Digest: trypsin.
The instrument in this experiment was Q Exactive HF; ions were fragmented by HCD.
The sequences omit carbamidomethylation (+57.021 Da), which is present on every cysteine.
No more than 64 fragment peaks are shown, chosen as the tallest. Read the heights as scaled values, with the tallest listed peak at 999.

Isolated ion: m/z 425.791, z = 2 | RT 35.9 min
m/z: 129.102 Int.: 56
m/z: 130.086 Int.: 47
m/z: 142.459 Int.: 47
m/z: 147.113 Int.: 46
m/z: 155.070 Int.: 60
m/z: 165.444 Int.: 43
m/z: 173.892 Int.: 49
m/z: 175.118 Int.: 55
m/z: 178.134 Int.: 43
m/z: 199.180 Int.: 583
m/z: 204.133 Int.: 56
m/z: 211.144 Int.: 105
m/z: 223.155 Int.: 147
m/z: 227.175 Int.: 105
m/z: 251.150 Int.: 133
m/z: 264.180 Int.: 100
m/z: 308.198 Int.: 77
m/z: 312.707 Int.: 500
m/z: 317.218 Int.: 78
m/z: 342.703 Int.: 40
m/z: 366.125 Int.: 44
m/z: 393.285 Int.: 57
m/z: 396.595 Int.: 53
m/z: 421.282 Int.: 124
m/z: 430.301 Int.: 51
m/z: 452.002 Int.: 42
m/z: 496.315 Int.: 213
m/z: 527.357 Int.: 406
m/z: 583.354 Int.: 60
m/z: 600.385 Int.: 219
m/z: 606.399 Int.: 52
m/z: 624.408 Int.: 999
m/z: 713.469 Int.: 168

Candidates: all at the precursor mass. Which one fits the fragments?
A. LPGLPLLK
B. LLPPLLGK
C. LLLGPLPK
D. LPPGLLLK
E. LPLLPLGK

B. The counts of b and y ions that match are 2 for A, 10 for B, 4 for C, 3 for D and 6 for E.

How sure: firm
Ion assignments: 147.113 = y1 | 204.133 = y2 | 317.218 = y3 | 430.301 = y4 | 527.357 = y5 | 264.180 = y5²⁺ | 624.408 = y6 | 312.707 = y6²⁺ | 227.175 = b2 | 421.282 = b4 | 129.102 = y1-H2O | 130.086 = y1-NH3 | 199.180 = a2 | 393.285 = a4 | 211.144 = LP internal | 308.198 = LPP internal